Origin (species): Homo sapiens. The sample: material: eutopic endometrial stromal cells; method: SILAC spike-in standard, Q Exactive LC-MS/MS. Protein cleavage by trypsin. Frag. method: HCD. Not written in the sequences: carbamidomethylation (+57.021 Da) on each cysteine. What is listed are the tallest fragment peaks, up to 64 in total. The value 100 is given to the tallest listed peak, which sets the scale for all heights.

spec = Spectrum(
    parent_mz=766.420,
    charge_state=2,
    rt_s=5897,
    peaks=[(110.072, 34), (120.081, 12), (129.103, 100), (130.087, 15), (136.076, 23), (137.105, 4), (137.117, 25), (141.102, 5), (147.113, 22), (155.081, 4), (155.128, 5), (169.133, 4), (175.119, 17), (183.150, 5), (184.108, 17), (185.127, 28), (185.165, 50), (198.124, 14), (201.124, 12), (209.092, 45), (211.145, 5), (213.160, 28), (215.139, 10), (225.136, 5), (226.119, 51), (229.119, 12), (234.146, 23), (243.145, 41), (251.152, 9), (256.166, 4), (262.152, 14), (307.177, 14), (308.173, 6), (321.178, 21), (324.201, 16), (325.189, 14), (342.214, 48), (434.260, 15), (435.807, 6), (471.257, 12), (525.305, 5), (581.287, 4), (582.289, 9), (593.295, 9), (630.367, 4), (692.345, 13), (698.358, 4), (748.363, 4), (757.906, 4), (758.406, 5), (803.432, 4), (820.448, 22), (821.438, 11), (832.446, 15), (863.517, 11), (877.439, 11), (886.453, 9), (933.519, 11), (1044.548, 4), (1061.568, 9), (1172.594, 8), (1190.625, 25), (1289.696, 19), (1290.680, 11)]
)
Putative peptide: NKVEQLKEELSSK, probability 99%
PTMs: none | Theoretical neutral mass: 1530.8253 Da | Explained intensity: 48% | Protein: ELKS/Rab6-interacting/CAST family member 1 (ERC1, Q8IUD2) | Taxon: Homo sapiens
Identified fragments:
| m/z | ion |
|---|---|
| 129.103 | y1-H2O |
| 130.087 | y1-NH3 |
| 147.113 | y1 |
| 225.136 | b2-H2O |
| 226.119 | b2-NH3 |
| 234.146 | y2 |
| 243.145 | b2 |
| 321.178 | y3 |
| 324.201 | b3-H2O |
| 325.189 | b3-NH3 |
| 342.214 | b3 |
| 434.260 | y4 |
| 471.257 | b4 |
| 582.289 | b5-NH3 |
| 692.345 | y6 |
| 757.906 | prec-NH3^2 |
| 758.406 | prec-NH3^2 M+1 |
| 820.448 | y7 |
| 933.519 | y8 |
| 1044.548 | y9-NH3 |
| 1190.625 | y10 |
| 1289.696 | y11 |